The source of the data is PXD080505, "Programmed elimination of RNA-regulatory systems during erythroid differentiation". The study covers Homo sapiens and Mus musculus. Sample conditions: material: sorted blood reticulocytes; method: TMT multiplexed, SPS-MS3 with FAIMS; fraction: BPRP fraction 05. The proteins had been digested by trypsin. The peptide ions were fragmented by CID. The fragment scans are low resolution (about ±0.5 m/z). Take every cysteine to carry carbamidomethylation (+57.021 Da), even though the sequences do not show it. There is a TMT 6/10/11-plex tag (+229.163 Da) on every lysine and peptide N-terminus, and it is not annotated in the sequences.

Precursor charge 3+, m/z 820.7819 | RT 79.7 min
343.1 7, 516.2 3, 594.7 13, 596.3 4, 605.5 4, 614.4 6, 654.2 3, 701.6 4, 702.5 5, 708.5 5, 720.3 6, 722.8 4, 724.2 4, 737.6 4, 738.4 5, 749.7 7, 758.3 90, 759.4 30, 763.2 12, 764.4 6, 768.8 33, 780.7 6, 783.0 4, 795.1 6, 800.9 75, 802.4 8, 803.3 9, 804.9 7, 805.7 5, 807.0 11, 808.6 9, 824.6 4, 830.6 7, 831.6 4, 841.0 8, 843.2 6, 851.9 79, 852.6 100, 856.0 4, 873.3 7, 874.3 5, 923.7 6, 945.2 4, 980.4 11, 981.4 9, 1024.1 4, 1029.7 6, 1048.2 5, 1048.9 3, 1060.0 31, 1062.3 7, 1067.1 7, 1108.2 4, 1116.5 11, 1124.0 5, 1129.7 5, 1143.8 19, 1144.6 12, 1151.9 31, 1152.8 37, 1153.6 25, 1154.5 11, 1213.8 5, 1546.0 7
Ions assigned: 758.3 y5, 873.3 y6 +D, 804.9 y11++, 1024.1 y15++, 1060.0 y16++ +A, 343.1 b1 +L, 614.4 b4 +ASL, 701.6 b5 +S, 605.5 b7++ +E[+21.9819]K, 702.5 b9++ +PP, 851.9 b12++ +AID, 945.2 b13++ +W, 1062.3 b15++ +AY, 1143.8 b16++ +Y, 980.4 y14++ or b14++, 759.4 y5 isotope, 874.3 y6 isotope
Candidates:
#1 LASLSEKPPAIDWAYYR and a sodium ion in place of a proton (+21.982 Da), position not fixed by the fragments - 0.90
Measured neutral mass: 2459.324 Da